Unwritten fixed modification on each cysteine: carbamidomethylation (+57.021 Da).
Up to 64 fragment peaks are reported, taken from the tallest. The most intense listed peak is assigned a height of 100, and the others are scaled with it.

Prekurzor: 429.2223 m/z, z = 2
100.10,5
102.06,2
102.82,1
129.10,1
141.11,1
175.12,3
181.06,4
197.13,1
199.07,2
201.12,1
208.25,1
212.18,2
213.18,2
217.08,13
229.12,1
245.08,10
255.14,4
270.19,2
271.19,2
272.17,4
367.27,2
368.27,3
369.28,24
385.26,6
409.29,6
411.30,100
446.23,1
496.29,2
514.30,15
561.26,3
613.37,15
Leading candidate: DEVELPR
Confidence: very strong, 99%
Mods: none; Formula: C36H60N10O14; Calculated monoisotopic mass: 856.4290 Da; Precursor mass error: +1.2 ppm; Matched intensity: 31%; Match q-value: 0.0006; Precursor neutral mass: 856.430 Da; Order taken from the database: D1-E2
Assignments:
m/z 102.06: immonium E
m/z 175.12: y1
m/z 217.08: a2
m/z 245.08: b2
m/z 255.14: y2-NH3
m/z 272.17: y2
m/z 385.26: y3
m/z 496.29: y4-H2O
m/z 514.30: y4
m/z 613.37: y5

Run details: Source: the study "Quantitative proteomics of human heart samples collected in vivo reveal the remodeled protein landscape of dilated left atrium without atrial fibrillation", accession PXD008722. Sample: Homo sapiens. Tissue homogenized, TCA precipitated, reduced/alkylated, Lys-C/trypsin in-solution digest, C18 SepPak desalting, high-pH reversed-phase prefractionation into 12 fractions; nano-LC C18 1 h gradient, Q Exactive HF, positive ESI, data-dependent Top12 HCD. The sample: material: right atrium biopsy; clinical group: mitral valve regurgitation; fraction: 6. The protease used was trypsin. How were the ions fragmented? By HCD.